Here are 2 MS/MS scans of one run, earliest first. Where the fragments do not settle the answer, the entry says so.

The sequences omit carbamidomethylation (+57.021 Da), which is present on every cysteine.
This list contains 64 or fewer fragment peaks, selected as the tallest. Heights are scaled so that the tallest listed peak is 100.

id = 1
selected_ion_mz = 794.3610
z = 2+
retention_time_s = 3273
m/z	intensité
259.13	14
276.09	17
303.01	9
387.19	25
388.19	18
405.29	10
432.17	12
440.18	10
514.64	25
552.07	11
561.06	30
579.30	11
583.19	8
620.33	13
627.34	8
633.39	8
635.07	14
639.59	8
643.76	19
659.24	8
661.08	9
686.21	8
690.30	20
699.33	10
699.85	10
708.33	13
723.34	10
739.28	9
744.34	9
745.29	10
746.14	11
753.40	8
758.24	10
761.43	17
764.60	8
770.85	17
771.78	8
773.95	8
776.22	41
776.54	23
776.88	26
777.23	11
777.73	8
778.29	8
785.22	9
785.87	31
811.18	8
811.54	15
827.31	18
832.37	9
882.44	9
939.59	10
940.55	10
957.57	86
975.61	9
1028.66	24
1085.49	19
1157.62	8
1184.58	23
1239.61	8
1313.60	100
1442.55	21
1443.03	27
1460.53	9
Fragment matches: y(2) +QR (303.01), y(3) +E (432.17), y(4) +E (561.06), y(5) +E (690.30), y(6) +A (761.43), y(7) +A (832.37), b(10) (827.31), y(6)-NH3 (744.34), p-H2O(2+) (785.22)
Possible identities:
* EAEAAAAAAAAEEEQR [65%]
* other [35%]

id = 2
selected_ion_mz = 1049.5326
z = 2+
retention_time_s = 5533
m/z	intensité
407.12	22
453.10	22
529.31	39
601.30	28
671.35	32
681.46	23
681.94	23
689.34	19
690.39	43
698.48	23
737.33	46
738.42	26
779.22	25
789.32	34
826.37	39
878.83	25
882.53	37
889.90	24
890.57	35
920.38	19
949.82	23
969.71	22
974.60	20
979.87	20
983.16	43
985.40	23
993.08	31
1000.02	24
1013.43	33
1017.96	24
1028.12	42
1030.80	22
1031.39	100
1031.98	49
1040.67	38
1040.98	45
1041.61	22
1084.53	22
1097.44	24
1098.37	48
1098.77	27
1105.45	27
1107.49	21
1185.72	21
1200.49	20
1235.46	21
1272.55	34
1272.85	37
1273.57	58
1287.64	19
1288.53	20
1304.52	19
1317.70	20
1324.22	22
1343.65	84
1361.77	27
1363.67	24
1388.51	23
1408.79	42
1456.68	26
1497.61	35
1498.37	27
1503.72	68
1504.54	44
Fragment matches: y(6) (698.48), y(8) +AL (882.53), y(9) +S (969.71), y(10) +D (1084.53), y(11) +T (1185.72), y(12) +S (1272.85), y(13) +A (1343.65), y(14) +L (1456.68), b(9) (826.37), b(14) (1287.64), b(8)-H2O (737.33), p-H2O(2+) (1040.67), b(8)-H2O+i (738.42)
Possible identities:
* APATLTSLASTDSALYATTSR [90%]
Formula: C89H148N24O34
Matched intensity: 22%
Cleavages seen: 9 of 20
Species: Prymnesium parvum

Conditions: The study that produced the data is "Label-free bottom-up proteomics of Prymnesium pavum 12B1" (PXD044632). The sample material stems from Prymnesium parvum. Sample conditions: strain: 12B1; material: lyophilized cell pellet; extract: tryptic peptides (urea/SDS lysate). Proteins were proteolysed with trypsin. Data were collected with CID fragmentation on Orbitrap Fusion. Expect fragment mass errors of up to 0.5 m/z.